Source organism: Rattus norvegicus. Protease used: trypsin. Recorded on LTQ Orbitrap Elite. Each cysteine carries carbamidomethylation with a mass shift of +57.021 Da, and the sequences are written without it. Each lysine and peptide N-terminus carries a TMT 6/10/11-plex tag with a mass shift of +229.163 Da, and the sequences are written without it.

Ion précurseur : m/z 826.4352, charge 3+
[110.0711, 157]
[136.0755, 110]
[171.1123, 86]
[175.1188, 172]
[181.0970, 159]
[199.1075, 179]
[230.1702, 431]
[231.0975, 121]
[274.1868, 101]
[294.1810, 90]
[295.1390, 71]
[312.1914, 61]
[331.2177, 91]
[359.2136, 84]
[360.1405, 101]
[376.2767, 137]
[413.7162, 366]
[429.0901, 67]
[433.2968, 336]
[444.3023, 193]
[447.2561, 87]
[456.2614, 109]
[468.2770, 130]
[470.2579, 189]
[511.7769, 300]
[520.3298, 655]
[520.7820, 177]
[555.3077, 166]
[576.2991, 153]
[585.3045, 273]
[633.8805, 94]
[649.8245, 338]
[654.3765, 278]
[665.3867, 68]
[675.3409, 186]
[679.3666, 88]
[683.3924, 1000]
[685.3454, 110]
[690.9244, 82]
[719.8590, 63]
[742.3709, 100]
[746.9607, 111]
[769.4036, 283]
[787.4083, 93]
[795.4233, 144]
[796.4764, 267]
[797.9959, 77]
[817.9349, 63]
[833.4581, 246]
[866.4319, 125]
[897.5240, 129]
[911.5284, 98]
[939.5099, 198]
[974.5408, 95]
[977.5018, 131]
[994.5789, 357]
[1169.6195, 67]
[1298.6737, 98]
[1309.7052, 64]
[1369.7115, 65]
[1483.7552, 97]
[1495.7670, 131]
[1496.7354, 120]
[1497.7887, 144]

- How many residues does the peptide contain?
  A total of 19 residues.

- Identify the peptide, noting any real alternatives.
  - THSVN(+0.98)GITEEANPTIYSGK: 99%

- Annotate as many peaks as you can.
  imm. H = 110.07, imm. Y = 136.08, int GI = 171.11, int PT-H2O = 181.10, int PT = 199.11, cleaved tag = 230.17, int TE = 231.10, int PTI-H2O = 294.18, int PTI = 312.19, b1+ = 331.22, int TEE = 360.14, y1+ = 376.28, b6++ = 413.72, y2+ = 433.30, b2+ = 468.28, b7++ = 470.26, b8-H2O++ = 511.78, y3+ = 520.33, b8++ = 520.78, b3+ = 555.31, b9-H2O++ = 576.30, b9++ = 585.30, b10++ = 649.82, b4+ = 654.38, y4-H2O+ = 665.39, y4+ = 683.39, b11++ = 685.35, b12++ = 742.37, b5+ = 769.40, y5+ = 796.48, y13-NH3++ = 817.93, y6+ = 897.52, b7+ = 939.51, y7+ = 994.58